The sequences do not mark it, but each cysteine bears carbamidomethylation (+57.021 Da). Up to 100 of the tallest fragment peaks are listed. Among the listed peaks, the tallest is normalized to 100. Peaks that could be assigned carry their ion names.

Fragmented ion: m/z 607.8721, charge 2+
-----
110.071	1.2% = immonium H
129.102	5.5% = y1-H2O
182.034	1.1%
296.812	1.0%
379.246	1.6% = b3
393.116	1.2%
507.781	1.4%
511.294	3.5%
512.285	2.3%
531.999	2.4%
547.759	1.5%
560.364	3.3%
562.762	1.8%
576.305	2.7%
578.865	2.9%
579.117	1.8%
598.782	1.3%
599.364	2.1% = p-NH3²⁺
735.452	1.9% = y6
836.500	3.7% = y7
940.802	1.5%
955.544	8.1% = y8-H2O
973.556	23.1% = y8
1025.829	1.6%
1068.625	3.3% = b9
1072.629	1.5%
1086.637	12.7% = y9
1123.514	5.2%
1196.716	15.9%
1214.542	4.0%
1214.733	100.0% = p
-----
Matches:
1) KIHTGKKFQK | secure
Mods: none
Source protein: Zinc finger protein 195 (ZNF195, O14628)
Protein positions: 264-273
Protein's organism: Homo sapiens
Observed mass: 1213.730 Da
Residues the ladder does not order: G5-Q9

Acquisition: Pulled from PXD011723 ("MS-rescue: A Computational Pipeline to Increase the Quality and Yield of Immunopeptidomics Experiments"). The sample was taken from Homo sapiens. The sample: strain: Jurkat; material: cells; health: T-cell acute lymphoblastic leukemia; treatment: lysis with Triton X-100; dose: 0.113% (w/v); detergent concentration: high relative to critical micelle concentration; extract: HLA class I immunoprecipitation (W6/32); fraction: pooled odd fractions. Take into account that no protease digestion was applied to these peptides. The measurements were made on Orbitrap Fusion Lumos.